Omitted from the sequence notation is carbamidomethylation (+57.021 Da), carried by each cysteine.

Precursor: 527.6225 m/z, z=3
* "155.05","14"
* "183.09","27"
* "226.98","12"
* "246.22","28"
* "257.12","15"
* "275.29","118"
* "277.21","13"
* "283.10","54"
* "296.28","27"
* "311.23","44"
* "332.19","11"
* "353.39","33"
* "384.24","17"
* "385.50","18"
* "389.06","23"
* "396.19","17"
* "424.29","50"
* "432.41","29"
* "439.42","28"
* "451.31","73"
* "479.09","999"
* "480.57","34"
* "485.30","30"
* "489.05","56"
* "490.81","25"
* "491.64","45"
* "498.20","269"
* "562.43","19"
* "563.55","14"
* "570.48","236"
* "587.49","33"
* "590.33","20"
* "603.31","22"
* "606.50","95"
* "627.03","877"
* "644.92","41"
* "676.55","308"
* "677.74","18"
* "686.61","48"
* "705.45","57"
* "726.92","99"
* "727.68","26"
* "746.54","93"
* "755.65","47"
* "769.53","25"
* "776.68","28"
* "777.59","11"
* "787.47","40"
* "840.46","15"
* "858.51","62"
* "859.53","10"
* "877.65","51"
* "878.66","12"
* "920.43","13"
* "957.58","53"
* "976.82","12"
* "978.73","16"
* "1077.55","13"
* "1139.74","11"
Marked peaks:
275.29 y2
606.50 y5
705.45 y6
776.68 y7
389.06 y7++
877.65 y8
1139.74 y10
570.48 y10++
627.03 y11++
676.55 y12++
726.92 y13++
485.30 y13+++
755.65 y14++
746.54 y14-H2O++
498.20 y14-H2O+++
311.23 b4-H2O
686.61 b7-H2O
777.59 y7 13C
878.66 y8 13C
Proposed peptides:
- AGTVLYVTAVDTDKK 99%
Mods: none | Formula: C70H117N17O24 | Theoretical neutral mass: 1579.8457 Da | Precursor mass error: -0.0 ppm | Matched intensity: 54% | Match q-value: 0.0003 | Protein: Cell wall-associated protease (wprA, P54423) | Location: 869-883 | Precursor neutral mass: 1579.846 Da

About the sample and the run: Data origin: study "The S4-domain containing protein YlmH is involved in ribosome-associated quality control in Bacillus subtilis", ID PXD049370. Sample source (organism): Bacillus subtilis subsp. subtilis str. 168. The sample: strain: 168; material: cells; medium: LB; extract: anti-FLAG affinity pull-down, in-gel tryptic digest. enzyme=trypsin. Spectra were acquired on Q Exactive Plus. Fragment tolerance: 0.5 m/z.